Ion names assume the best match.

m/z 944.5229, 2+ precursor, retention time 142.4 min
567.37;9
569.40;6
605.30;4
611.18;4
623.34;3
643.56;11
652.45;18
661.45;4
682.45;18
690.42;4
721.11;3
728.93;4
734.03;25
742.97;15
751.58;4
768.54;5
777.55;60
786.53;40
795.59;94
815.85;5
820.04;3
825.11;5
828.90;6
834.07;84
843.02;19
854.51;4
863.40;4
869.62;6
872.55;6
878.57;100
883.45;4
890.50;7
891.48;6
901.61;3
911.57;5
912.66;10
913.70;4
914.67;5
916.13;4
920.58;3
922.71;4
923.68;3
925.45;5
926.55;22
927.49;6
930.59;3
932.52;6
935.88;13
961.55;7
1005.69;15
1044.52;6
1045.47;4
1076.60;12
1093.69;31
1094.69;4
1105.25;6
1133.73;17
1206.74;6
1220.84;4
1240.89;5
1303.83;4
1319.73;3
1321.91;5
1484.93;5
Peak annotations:
567.37  y5
883.45  y8
1093.69  y10
1206.74  y11
1319.73  y12
569.40  b3
682.45  b4
795.59  b5
1005.69  b7
1133.73  b8
1220.84  b9
1321.91  b10
1484.93  b11
742.97  b11++
786.53  b12++
843.02  b13++
878.57  b14++
1076.60  y10-NH3
777.55  b5-H2O
1303.83  b10-H2O
652.45  b10-H2O++
734.03  b11-H2O++
834.07  b13-H2O++
935.88  parent-H2O++
1094.69  y10 M+1
Leading candidate: [TMT6plex]-TTHLLPIQSTYSLAN
Est. probability: 99%
Modifications: a TMT 6/10/11-plex tag on the N-terminus | Molecular formula: C82[13C]4H139N20[15N]O26 | Monoisotopic mass: 1887.0305 Da | Mass error: +0.4 ppm | Bond coverage: 11 of 14 | Source protein: NK-tumor recognition protein (NKTR, P30414) | Position in protein: 640-654 | Taxon: Homo sapiens | Precursor neutral mass: 1887.031 Da | Specificity: one end was not made by the enzyme | Residues the ladder does not order: T1-H3, P6-I7

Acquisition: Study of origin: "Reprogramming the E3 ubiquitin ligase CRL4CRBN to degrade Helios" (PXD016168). The sample under study is from Homo sapiens. Experimental condition: run type: fraction series; strain: Jurkat; material: cells; health: T-cell acute lymphoblastic leukemia cell line; time: 4 hours; tmt channels: vehicle (DMSO) x3, ALV1 1 µM, ALV2 1 µM; fraction: 20. Enzyme used for proteolysis: trypsin. Fragmentation by CID; spectra measured on Orbitrap Fusion Lumos. Fragment masses are of low resolution, good to about 0.5 m/z.